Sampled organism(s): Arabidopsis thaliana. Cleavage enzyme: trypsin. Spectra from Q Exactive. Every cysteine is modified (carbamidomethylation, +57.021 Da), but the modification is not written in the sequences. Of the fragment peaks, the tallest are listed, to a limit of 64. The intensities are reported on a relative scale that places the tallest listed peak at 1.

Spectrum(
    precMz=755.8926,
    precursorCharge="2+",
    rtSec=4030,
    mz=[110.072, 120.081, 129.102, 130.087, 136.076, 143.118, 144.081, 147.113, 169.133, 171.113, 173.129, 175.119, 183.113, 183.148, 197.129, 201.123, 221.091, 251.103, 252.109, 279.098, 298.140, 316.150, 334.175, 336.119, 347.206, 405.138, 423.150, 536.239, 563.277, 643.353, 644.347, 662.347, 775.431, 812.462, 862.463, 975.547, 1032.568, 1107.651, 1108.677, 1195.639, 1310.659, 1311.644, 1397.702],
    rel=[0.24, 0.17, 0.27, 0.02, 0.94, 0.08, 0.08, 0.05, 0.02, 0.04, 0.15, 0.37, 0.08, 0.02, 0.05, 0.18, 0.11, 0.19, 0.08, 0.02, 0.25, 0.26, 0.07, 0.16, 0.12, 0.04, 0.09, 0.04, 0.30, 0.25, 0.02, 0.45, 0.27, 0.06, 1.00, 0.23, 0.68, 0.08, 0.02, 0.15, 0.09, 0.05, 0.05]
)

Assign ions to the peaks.
y1 +R 175.12, y3 +AT 347.21, y5 +SE 563.28, y6 +V 662.35, y7 +I 775.43, y8 +S 862.46, y9 +L 975.55, y10 +G 1032.57, y11 +Y 1195.64, y12 +D 1310.66, y13 +S 1397.70, b2 +LS 201.12, b3 +D 316.15, b5 +YG 536.24, b2-H2O 183.11, b3-H2O 298.14, a2 173.13, internal GL-CO 143.12, internal GL 171.11, internal YG 221.09, internal DY-CO 251.10, internal DY 279.10, internal YGL 334.18, internal DYG 336.12, internal SDYG 423.15, immonium Y 136.08

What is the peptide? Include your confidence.
LSDYGLSIVSEATR
Probability: 99%

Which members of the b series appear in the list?
b2, b3 and b5.

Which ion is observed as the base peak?
m/z 862.463 represents y8, namely the last 8 residues (SIVSEATR), charge 1+.

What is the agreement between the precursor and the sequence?
The error is +2.1 ppm, given a calculated m/z of 755.8910.